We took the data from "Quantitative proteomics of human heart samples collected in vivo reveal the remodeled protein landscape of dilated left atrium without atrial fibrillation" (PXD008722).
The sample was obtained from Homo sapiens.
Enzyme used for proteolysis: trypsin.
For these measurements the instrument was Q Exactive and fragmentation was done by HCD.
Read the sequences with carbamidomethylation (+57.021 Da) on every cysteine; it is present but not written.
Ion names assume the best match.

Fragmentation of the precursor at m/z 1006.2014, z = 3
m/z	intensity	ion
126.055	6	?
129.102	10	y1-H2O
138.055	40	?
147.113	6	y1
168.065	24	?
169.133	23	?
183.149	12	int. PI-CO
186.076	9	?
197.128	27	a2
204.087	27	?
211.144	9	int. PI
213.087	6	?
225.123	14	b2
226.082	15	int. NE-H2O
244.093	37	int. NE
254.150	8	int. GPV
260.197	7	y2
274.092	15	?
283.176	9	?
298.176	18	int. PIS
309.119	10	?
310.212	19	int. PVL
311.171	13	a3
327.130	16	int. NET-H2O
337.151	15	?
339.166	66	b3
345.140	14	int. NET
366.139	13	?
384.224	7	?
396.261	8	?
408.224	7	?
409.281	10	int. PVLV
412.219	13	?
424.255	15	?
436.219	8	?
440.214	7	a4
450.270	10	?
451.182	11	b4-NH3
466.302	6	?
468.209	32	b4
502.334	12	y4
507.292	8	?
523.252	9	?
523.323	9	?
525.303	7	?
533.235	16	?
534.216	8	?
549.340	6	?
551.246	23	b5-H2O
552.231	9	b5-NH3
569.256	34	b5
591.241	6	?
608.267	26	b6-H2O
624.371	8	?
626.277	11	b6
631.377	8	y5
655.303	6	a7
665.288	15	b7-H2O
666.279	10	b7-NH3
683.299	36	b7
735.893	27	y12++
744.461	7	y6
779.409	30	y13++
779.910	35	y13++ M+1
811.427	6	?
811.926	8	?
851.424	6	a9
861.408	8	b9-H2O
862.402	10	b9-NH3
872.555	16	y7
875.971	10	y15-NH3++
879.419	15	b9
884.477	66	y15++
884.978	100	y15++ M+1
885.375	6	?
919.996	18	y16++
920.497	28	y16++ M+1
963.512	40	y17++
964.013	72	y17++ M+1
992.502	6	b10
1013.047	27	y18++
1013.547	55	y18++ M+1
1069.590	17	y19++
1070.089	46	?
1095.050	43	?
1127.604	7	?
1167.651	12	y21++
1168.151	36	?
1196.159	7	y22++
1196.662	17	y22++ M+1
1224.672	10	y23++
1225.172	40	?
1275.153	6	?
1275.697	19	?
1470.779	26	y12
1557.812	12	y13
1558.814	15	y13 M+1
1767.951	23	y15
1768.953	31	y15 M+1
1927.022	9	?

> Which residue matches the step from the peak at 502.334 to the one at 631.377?
The separation is 129.043, consistent with glutamate (E) at residue mass 129.043.

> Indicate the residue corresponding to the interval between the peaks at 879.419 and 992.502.
A residue mass of 113.084, that of leucine or isoleucine (L/I), matches the observed gap of 113.083.

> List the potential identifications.
(-17.03)-QLNETGGPVLVSAPISPEEQDKLENKLK
Match confidence: secure

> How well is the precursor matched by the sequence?
From the calculated m/z, 1006.1994, an error of +2.0 ppm follows.

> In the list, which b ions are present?
b2, b3, b4, b5, b6, b7, b9 and b10.

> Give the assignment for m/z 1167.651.
Ion: y21++. m/z: 1167.651. Corresponds to the last 21 residues (PVLVSAPISPEEQDKLENKLK), charge 2+.